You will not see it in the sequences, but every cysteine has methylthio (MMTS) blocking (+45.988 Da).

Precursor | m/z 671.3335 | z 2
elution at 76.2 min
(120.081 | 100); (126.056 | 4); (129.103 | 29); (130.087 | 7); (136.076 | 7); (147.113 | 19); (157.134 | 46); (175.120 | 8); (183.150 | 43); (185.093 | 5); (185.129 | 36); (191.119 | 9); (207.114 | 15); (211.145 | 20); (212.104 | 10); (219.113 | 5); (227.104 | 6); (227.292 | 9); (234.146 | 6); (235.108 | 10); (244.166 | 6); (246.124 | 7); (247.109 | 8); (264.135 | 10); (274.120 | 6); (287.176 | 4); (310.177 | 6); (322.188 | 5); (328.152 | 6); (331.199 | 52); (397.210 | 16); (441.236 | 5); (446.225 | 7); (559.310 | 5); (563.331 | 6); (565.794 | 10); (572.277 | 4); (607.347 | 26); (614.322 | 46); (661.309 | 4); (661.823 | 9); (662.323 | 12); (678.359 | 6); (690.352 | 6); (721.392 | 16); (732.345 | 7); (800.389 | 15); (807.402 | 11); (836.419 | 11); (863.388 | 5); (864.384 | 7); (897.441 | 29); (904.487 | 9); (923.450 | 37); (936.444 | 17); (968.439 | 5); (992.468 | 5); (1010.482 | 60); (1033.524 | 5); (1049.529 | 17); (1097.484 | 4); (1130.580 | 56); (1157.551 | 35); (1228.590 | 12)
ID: LAFSSDNPLSYK
ID confidence: very likely
Other possibilities: -
Monoisotopic mass: 1340.6612 Da; Error: -6.5 ppm; Bond coverage: 10 of 11; Measured neutral mass: 1340.652 Da; Order not fixed by the main ion series: P8-L9
Annotated peaks: 120.081 -> Imm-F; 129.103 -> y1-H2O; 130.087 -> y1-NH3; 136.076 -> Imm-Y; 147.113 -> y1; 157.134 -> a2; 183.150 -> int. PL-CO; 185.129 -> b2; 191.119 -> int. AF-CO; 207.114 -> int. FS-CO; 211.145 -> int. PL; 212.104 -> int. NP; 219.113 -> int. AF; 235.108 -> int. FS; 310.177 -> y2; 397.210 -> y3; 607.347 -> y5; 721.392 -> y6; 836.419 -> y7; 923.450 -> y8; 992.468 -> y9-H2O; 1010.482 -> y9; 1157.551 -> y10; 1228.590 -> y11

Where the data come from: The sample was obtained from Arabidopsis thaliana. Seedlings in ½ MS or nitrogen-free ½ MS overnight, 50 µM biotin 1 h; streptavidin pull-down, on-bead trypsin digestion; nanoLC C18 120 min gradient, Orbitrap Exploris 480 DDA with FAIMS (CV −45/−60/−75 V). Sample conditions: strain: Col-0; material: seedlings, 7-day-old; extract: streptavidin pull-down of biotinylated proteins, on-bead trypsin digest. The enzyme used for digestion was trypsin. The peptide ions were fragmented by HCD; the mass spectrometer was Orbitrap Exploris 480.